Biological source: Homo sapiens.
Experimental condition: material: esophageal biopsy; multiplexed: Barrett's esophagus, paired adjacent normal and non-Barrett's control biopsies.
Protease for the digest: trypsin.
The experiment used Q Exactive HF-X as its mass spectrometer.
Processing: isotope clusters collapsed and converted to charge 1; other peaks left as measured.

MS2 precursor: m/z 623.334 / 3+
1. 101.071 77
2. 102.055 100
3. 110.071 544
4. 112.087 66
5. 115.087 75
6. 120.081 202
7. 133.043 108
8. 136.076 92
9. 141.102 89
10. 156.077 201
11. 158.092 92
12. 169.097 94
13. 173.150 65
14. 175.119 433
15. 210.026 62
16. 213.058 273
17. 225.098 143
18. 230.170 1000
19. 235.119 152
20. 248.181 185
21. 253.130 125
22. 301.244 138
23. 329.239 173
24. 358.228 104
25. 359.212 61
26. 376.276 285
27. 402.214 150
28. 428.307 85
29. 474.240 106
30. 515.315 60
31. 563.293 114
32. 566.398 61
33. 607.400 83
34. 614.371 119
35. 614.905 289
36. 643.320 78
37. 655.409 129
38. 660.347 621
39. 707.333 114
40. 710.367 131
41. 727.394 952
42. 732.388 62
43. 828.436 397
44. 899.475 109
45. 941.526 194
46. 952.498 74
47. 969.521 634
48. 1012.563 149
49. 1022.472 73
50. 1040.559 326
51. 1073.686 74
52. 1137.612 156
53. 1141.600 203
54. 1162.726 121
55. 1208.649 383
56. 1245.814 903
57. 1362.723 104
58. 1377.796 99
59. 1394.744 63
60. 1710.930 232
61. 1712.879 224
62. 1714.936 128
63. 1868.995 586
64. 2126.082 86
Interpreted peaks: 175.12 [y1 +R], 563.29 [y5], 660.35 [y6 +P], 828.44 [y8 +PA], 899.48 [y9 +A], 1141.60 [y11 +LE], 359.21 [b1 +(+229.16)-E], 515.32 [b2 +R], 727.39 [b4 +PD], 969.52 [b6 +LE], 1040.56 [b7 +A], 1137.61 [b8 +P], 1208.65 [b9 +A], 1362.72 [b11 +PG], 158.09 [y1-NH3], 402.21 [y3-NH3], 643.32 [y6-NH3], 710.37 [b4-NH3], 952.50 [b6-NH3], 941.53 [a6], 1012.56 [a7], 102.06 [immonium E], 112.09 [immonium R-NH3], 120.08 [immonium F], 230.17 [tag ion]
Peptide call: (+229.16)-ERPDLEAPAPGSPFR
Probability: 99%
Theoretical neutral mass: 1866.9791 Da; Bond coverage: 10 of 14; Source protein: Kinesin-like protein KIF13B (KIF13B, Q9NQT8); Measured neutral mass: 1866.980 Da; Order not fixed by the main ion series: P3-D4, L5-E6, S12-F14